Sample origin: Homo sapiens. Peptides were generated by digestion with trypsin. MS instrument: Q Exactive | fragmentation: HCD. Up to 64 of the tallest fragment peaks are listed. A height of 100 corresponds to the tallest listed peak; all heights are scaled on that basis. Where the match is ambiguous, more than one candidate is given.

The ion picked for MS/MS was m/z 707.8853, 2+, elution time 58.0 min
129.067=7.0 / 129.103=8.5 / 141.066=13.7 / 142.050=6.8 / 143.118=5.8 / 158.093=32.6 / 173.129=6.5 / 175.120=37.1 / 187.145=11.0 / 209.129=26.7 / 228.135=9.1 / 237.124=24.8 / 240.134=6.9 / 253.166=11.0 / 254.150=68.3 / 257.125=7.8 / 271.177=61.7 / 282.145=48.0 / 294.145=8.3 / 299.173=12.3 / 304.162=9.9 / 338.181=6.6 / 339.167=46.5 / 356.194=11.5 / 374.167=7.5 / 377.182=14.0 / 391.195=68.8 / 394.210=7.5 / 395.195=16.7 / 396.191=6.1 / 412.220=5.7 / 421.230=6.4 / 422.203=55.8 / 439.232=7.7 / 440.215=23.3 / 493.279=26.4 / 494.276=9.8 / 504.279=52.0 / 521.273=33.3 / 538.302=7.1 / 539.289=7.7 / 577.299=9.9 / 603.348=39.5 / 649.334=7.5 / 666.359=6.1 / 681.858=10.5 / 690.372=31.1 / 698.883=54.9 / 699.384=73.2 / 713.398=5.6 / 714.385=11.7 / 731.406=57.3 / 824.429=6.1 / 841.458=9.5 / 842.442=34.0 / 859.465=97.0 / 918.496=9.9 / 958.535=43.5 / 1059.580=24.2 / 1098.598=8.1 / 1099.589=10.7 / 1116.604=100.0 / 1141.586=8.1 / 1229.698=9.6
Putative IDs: {"(+57.02)-QLGTVQQVISER": 0.35}
Measured neutral mass: 1413.756 Da
Assigned peaks:
158.093: a1
175.120: y1
228.135: int(VQ)
257.125: int(QQ)
271.177: a2
282.145: b2-NH3
299.173: b2
304.162: y2
338.181: b3-H2O
339.167: b3-NH3
356.194: b3
374.167: y3-NH3
391.195: y3
421.230: y7-H2O++
439.232: b4-H2O
440.215: b4-NH3
504.279: y4
538.302: b5-H2O
539.289: b5-NH3
603.348: y5
666.359: b6-H2O
698.883: prec-H2O++
699.384: prec-H2O++ isotope
713.398: y6-H2O
714.385: y6-NH3
731.406: y6
841.458: y7-H2O
842.442: y7-NH3
859.465: y7
958.535: y8
1059.580: y9
1098.598: y10-H2O
1116.604: y10
1229.698: y11